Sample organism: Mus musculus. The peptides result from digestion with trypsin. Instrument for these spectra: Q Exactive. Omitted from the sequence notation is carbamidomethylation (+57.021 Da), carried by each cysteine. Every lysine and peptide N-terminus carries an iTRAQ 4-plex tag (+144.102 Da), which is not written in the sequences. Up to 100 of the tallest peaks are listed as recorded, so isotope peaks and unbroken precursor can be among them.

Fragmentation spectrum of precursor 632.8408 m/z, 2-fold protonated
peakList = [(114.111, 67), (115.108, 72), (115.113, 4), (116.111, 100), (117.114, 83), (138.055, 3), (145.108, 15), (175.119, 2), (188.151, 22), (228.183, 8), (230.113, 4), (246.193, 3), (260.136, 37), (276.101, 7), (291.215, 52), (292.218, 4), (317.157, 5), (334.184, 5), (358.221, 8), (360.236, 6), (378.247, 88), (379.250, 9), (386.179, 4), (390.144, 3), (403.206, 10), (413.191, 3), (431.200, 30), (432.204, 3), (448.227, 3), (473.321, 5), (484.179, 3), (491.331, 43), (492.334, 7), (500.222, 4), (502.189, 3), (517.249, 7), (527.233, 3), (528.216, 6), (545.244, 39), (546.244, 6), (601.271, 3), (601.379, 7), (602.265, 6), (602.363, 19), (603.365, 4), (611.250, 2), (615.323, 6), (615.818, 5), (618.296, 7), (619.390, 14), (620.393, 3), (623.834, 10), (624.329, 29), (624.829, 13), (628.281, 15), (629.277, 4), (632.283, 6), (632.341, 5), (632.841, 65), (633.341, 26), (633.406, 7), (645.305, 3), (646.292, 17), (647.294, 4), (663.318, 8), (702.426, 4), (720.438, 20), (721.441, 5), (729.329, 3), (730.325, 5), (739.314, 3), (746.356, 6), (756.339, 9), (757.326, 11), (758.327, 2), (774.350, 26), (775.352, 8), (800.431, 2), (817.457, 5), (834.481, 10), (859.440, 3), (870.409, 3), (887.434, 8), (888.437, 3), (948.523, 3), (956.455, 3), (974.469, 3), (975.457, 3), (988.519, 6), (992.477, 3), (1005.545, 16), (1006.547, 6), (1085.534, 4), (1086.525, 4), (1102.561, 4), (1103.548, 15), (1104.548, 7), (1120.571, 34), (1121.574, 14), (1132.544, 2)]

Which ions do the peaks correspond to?
116.111 reporter ion | 378.247 y2+ | 117.114 reporter ion | 115.108 reporter ion | 114.111 reporter ion | 632.841 precursor++ | 291.215 y1+ | 491.331 y3+ | 545.244 b4+ | 260.136 b1+ | 431.200 b3+ | 624.329 precursor-NH3++ | 633.341 precursor++ isotope | 774.350 b6+ | 720.438 y5+ | 602.363 y4-NH3+ | 646.292 b5+ | 1005.545 y8+ | 628.281 b5-H2O+ | 145.108 intact tag | 619.390 y4+ | 624.829 precursor-NH3++ isotope | 757.326 b6-NH3+ | 623.834 precursor-H2O++ | 403.206 a3+ | 834.481 y6+ | 756.339 b6-H2O+ | 379.250 y2+ isotope | 775.352 b6+ isotope | 887.434 b7+ | 601.379 y4-H2O+ | 492.334 y3+ isotope | 517.249 a4+ | 618.296 a5+ | 360.236 y2-H2O+ | 746.356 a6+ | 1006.547 y8+ isotope | 546.244 b4+ isotope | 528.216 b4-NH3+ | 988.519 y8-NH3+ | 317.157 b2+ | 721.441 y5+ isotope | 473.321 y3-H2O+ | 817.457 y6-NH3+ | 647.294 b5+ isotope | 603.365 y4-NH3+ isotope | 115.113 reporter ion | 230.113 TQ internal | 292.218 y1+ isotope | 702.426 y5-H2O+ | 870.409 b7-NH3+ | 948.523 y7+ | 888.437 b7+ isotope | 527.233 b4-H2O+ | 974.469 b8+ | 432.204 b3+ isotope | 620.393 y4+ isotope | 413.191 b3-H2O+ | 956.455 b8-H2O+ | 859.440 a7+ | 758.327 b6-NH3+ isotope

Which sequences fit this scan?
- DGNNTQLSK (prob. 0.99)